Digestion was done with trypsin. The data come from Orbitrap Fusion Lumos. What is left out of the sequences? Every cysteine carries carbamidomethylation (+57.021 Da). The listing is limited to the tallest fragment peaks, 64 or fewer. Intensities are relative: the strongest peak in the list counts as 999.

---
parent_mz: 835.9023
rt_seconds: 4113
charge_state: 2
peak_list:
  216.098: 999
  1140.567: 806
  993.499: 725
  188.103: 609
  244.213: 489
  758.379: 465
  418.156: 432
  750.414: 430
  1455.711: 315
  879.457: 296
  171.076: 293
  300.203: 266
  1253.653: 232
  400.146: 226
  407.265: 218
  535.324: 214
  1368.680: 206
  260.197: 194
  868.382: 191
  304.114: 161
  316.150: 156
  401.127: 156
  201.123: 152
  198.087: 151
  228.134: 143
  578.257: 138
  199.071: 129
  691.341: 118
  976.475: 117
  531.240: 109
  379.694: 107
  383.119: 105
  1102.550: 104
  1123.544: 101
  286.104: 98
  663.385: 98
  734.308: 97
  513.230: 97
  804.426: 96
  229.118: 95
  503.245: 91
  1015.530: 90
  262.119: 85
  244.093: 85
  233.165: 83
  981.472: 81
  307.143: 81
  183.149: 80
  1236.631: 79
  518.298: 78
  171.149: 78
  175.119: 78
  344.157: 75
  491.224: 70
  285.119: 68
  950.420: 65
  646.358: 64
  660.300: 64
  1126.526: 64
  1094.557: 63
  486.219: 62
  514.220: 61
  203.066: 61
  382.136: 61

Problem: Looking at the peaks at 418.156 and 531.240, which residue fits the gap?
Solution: For a gap of 113.084, the match is leucine or isoleucine (L/I), with residue mass 113.084.

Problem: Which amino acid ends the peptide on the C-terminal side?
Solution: Lysine, i.e. K.

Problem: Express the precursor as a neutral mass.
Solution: 1669.790 Da, i.e. (m/z − 1.00728) × 2.

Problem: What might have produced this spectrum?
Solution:
- NTSDLFNESQQFIK (99%)

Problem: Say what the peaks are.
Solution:
y2	260.197
y3	407.265
y4	535.324
y5	663.385
y6	750.414
y7	879.457
y8	993.499
y9	1140.567
y10	1253.653
y11	1368.680
y12	1455.711
b2	216.098
b4	418.156
b5	531.240
y4-NH3	518.298
y5-NH3	646.358
y8-NH3	976.475
y9-NH3	1123.544
y10-NH3	1236.631
b2-H2O	198.087
b2-NH3	199.071
b3-H2O	285.119
b3-NH3	286.104
b4-H2O	400.146
b4-NH3	401.127
b5-H2O	513.230
b6-H2O	660.300
a2	188.103
a5	503.245
int(DL-CO)	201.123
int(SD)	203.066
int(DL)	229.118
int(NE)	244.093
int(FN)	262.119
int(TSD)	304.114
int(SDL)	316.150
int(SQQ)	344.157
int(SQQF)	491.224

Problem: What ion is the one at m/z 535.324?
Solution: mz=535.324; ion=y4; description=the last 4 residues (QFIK), charge 1+

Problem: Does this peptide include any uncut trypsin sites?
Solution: None.

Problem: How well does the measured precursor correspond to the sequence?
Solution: Since the calculated m/z is 835.9047, the error works out to -2.8 ppm.